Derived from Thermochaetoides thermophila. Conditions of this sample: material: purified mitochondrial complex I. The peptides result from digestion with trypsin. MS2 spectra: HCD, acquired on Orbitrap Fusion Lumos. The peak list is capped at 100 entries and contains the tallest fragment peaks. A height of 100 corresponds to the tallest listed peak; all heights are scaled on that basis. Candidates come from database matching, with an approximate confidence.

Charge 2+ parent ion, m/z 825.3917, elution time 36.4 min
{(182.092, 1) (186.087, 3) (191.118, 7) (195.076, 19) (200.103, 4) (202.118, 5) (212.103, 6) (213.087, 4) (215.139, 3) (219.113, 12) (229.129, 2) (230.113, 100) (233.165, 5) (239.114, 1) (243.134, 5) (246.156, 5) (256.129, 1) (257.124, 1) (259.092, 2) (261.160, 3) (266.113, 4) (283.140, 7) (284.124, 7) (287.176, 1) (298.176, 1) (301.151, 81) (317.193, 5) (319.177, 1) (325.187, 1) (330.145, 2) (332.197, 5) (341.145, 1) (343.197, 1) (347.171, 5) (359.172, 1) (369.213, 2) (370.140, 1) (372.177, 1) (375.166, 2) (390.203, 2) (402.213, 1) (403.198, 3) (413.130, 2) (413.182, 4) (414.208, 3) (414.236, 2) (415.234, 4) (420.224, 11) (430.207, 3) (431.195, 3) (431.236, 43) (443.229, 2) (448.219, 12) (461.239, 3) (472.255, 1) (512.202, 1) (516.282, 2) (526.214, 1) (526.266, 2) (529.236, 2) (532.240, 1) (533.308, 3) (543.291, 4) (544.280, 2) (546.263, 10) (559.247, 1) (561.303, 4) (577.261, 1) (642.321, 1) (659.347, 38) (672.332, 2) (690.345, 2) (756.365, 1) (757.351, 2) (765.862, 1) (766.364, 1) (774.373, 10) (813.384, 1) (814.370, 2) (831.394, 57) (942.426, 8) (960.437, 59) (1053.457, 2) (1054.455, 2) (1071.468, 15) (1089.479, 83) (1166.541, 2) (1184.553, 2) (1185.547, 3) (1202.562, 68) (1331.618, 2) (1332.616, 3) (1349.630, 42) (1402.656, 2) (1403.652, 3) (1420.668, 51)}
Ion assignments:
ion	m/z
NA internal	186.087
AF-CO internal	191.118
QA internal	200.103
a2	202.118
b2-H2O	212.103
b2-NH3	213.087
LE-CO internal	215.139
AF internal	219.113
y2-NH3	229.129
b2	230.113
FL-CO internal	233.165
LE internal	243.134
y2	246.156
NAA internal	257.124
EE internal	259.092
FL internal	261.160
b3-H2O	283.140
b3-NH3	284.124
b3	301.151
y3	317.193
AFL internal	332.197
QAF internal	347.171
LEE internal	372.177
FLE internal	390.203
y4-NH3	414.208
a4	420.224
b4-H2O	430.207
b4-NH3	431.195
y4	431.236
b4	448.219
AFLE internal	461.239
y5-NH3	529.236
a5	533.308
b5-H2O	543.291
b5-NH3	544.280
y5	546.263
b5	561.303
y6-NH3	642.321
y6	659.347
b6-H2O	672.332
b6	690.345
y7-H2O	756.365
y7-NH3	757.351
y14-H2O^2	765.862
y14-H2O^2 iso1	766.364
y7	774.373
y8-H2O	813.384
y8-NH3	814.370
y8	831.394
y9-H2O	942.426
y9	960.437
y10-H2O	1071.468
y10	1089.479
y11-H2O	1184.553
y11-NH3	1185.547
y11	1202.562
y12-H2O	1331.618
y12-NH3	1332.616
y12	1349.630
y13-H2O	1402.656
y13-NH3	1403.652
y13	1420.668
Peptide call: TQAFLEEGDLDNAAR [99%]
Error: -0.3 ppm
Matched intensity: 92%
Cleavages seen: 12 of 14
Taxon: Chaetomium thermophilum
Observed mass: 1648.769 Da
Stretches of unproven order: T1-Q2, A14-R15